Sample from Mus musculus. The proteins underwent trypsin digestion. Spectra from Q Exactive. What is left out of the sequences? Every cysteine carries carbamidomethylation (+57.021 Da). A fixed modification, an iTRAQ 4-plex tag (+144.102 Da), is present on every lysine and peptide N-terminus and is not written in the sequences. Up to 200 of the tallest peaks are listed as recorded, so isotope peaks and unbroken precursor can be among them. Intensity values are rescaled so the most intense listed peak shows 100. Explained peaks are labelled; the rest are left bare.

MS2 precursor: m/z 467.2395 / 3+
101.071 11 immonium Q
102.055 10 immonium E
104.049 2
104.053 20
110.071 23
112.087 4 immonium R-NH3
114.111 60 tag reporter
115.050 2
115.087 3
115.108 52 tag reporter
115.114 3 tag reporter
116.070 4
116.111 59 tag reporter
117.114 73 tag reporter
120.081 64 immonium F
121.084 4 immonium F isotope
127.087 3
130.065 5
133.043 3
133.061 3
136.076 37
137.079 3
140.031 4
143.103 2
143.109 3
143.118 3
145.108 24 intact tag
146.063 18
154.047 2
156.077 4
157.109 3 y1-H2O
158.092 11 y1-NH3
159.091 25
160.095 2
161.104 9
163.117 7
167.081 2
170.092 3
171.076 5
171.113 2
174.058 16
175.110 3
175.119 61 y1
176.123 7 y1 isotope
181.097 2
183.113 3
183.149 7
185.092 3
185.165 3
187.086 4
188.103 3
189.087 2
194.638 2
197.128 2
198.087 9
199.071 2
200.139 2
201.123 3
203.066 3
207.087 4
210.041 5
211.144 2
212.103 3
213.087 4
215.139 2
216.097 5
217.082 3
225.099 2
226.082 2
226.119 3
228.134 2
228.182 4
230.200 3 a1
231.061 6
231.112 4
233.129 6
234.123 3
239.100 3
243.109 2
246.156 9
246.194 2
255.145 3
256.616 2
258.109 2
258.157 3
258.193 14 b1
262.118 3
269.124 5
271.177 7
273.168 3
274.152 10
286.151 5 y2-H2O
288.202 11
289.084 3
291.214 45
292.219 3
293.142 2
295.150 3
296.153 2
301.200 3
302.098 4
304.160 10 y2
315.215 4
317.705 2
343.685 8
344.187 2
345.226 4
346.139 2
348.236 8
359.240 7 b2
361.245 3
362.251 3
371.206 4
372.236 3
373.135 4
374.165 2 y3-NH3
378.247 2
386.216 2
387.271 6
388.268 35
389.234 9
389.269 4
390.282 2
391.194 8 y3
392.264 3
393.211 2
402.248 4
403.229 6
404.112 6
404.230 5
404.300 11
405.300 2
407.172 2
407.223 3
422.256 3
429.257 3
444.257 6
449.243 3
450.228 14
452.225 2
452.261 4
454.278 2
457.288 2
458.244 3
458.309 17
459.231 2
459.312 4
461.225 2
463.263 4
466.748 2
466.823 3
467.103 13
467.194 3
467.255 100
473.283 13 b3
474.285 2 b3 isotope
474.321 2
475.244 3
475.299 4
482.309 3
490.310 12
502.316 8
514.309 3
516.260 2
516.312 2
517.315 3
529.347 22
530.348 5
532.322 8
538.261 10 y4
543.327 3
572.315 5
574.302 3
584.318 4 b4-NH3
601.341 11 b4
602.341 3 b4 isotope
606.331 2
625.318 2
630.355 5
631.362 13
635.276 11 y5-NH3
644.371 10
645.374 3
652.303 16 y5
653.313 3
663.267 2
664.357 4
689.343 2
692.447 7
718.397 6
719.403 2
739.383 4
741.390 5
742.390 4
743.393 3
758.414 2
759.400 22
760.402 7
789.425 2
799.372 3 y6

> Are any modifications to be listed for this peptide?
No modification to report.

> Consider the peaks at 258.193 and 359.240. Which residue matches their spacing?
The separation is 101.047, consistent with threonine (T) at residue mass 101.048.

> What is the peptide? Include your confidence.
{"LTNQFNFSER": "99%"}

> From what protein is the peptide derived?
Dynein axonemal intermediate chain 1 (Dnai1, Q8C0M8), residues 189 to 198.

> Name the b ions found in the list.
b1, b2, b3 and b4.